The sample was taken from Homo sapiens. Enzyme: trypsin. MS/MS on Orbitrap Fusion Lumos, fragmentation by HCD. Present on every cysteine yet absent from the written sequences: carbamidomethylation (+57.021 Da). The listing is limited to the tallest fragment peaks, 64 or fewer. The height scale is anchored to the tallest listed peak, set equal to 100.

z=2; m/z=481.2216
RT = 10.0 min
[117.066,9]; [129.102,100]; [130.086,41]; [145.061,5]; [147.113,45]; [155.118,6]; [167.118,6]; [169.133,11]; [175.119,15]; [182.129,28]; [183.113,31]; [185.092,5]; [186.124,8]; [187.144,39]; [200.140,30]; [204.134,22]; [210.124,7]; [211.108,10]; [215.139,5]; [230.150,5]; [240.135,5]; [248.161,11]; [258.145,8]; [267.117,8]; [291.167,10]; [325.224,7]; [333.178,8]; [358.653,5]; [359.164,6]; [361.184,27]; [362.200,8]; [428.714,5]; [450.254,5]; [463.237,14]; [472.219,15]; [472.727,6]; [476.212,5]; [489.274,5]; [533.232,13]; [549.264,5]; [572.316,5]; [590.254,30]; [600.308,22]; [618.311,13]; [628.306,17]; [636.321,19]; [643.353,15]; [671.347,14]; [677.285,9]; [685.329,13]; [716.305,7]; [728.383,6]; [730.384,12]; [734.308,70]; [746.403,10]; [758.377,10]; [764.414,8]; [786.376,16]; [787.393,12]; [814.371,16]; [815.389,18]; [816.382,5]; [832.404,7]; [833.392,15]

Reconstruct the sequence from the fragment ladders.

The precursor at m/z 481.2216 with charge 2+ has a neutral mass of 960.429 Da.

Reading the y ions from the C-terminus, with water plus a proton (19.018) as the start:
y1 175.119: +156.101 = R
y? 361.184: +186.065 = a gap consistent with W, or A + D, or E + G
y? 476.212: +115.028 = D
y? 533.232: +57.020 = G
y? 590.254: +57.022 = G
y? 677.285: +87.031 = S
y? 734.308: +57.023 = G
The whole peptide (MH+) lies 227.13 above the last y ion, matching a gap consistent with A + R, or L/I + N, or Q + V

Combined: <gap 227.13>GSGGD<gap 186.065>R. These steps give only the mass of each gap.

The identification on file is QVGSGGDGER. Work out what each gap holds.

227.13 = QV (calculated 227.127)
186.065 = GE (calculated 186.064)
The peptide's calculated mass is 960.426 Da.

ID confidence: 0.99
Interpreted peaks: y8 734.308, y6 590.254, a2 200.140, y3 361.184, precursor-H2O²⁺ 472.219, y1 175.119, y5 533.232, b2-NH3 211.108, y7 677.285, y5²⁺ 267.117, b2-H2O 210.124, y4 476.212, y8-H2O²⁺ 358.653
Looks chimeric with: NLREDGEK (2+, m/z 480.74): y1 147.113, y3 333.178, b5 628.306, b6 685.329, b7 814.371